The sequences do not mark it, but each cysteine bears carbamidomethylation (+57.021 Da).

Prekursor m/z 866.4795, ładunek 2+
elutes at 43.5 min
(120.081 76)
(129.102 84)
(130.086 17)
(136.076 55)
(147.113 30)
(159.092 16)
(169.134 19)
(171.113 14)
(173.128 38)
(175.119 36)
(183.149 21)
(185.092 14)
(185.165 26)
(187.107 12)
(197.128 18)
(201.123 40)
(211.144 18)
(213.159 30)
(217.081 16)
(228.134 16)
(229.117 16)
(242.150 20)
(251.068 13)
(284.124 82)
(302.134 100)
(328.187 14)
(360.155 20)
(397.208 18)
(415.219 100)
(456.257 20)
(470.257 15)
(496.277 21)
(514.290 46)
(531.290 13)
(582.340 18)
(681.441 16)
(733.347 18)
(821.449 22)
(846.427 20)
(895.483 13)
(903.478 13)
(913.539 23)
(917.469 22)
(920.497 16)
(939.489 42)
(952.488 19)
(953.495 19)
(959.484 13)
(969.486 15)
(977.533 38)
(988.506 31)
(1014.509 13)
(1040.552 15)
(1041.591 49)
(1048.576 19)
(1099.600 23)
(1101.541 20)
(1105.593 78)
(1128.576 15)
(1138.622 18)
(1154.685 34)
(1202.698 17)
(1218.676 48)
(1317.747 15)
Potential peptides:
1) DSVLVIGAGVTM(ox)IEALK - near certain
Elemental formula: C76H134N18O25S; Intensity explained: 48%; Cleavages seen: 8 of 16; Measured neutral mass: 1730.944 Da; Residues the ladder does not order: D1-V3, G9-V10, T11-L16
Interpreted peaks: 129.102 = y1-H2O, 130.086 = y1-NH3, 147.113 = y1, 228.134 = internal-AGV, 242.150 = internal-IGA, 284.124 = b3-H2O, 302.134 = b3, 397.208 = b4-H2O, 415.219 = b4, 496.277 = b5-H2O, 514.290 = b5, 821.449 = y7, 903.478 = y8-NH3, 913.539 = y9-CH4SO, 977.533 = y9, 1041.591 = y11-CH4SO, 1048.576 = y10, 1105.593 = y11, 1154.685 = y12-CH4SO, 1218.676 = y12, 1317.747 = y13
Probably mixed in: GDLPFDVAALSDGDLAR, 2+, precursor 866.43. Ions: 175.119 = y1, 531.290 = y5, 733.347 = y7, 846.427 = y8, 917.469 = y9, 988.506 = y10

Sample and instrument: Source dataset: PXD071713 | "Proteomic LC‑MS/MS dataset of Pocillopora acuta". The specimen is from Pocillopora acuta. Sample conditions: material: whole larvae (pool of 10); time: stage 4 settler. The protein sample was treated with trypsin for digestion. Acquired on Q Exactive HF with HCD.